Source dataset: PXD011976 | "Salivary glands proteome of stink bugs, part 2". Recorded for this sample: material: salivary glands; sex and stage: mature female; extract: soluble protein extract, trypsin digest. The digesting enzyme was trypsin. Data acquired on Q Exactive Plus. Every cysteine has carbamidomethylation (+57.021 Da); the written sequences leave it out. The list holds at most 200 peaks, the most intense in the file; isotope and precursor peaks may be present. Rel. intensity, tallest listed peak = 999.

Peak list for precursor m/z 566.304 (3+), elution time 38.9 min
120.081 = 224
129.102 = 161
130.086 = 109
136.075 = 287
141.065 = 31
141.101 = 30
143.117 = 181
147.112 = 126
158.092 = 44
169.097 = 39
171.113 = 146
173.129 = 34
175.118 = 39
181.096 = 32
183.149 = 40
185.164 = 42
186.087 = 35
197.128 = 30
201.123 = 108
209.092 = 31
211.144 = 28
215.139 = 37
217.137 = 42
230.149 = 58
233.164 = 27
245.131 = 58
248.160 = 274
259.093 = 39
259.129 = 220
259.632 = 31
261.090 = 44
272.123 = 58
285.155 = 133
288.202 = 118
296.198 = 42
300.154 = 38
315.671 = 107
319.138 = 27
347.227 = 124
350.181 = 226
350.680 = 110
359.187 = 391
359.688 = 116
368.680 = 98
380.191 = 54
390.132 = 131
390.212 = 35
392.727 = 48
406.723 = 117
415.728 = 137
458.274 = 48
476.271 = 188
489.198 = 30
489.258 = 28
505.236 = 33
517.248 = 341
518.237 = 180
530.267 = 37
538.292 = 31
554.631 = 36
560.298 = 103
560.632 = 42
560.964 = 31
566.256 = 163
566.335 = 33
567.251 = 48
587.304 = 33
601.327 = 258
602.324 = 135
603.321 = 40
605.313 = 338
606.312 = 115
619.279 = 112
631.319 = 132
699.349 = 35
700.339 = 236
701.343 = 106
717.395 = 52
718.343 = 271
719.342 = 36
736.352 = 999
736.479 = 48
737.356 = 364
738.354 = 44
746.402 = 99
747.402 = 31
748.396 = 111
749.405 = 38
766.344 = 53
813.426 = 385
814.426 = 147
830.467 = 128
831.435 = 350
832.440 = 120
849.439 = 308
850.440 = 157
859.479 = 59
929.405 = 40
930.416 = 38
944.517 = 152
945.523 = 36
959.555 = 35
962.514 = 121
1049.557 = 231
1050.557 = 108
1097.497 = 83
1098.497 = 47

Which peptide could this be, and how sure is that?
QPTAHLSLIMEEVTK - 0.99

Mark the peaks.
y1 147.112
y2 248.160
y3 347.227
y4 476.271
y5 605.313
y6 736.352
y6++ 368.680
y7 849.439
y8 962.514
y9 1049.557
y1-H2O 129.102
y1-NH3 130.086
y2-H2O 230.149
y5-H2O 587.304
b2-NH3 209.092
b4-H2O 380.191
b5-H2O 517.248
b5-NH3 518.237
b5-H2O++ 259.129
b6-NH3 631.319
b6-H2O++ 315.671
b7-NH3 718.343
b7-H2O++ 359.187
b8-NH3 831.435
b8-H2O++ 415.728
b9-NH3 944.517
p-H2O+++ 560.298
internal LS-CO 173.129
internal LS 201.123
internal IM-CO 217.137
internal IM 245.131
internal EE 259.093
internal ME 261.090
internal MEE 390.132
internal MEEV 489.198
b5-H2O++ isotope 259.632
b7-H2O++ isotope 359.688
p-H2O+++ isotope 560.632
p-H2O+++ 2nd isotope 560.964
y5 isotope 606.312
b7-NH3 isotope 719.342
y6 isotope 737.356
y6 2nd isotope 738.354
b8-NH3 isotope 832.440
y7 isotope 850.440
b9-NH3 isotope 945.523
y9 isotope 1050.557

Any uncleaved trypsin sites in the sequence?
Count: 0.

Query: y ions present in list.
y1, y2, y3, y4, y5, y6, y7, y8 and y9.

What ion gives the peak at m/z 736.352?
The peak at m/z 736.352 comes from y6, that is, the last 6 residues (MEEVTK), charge 1+.

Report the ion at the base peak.
mz=736.352; ion=y6; description=the last 6 residues (MEEVTK), charge 1+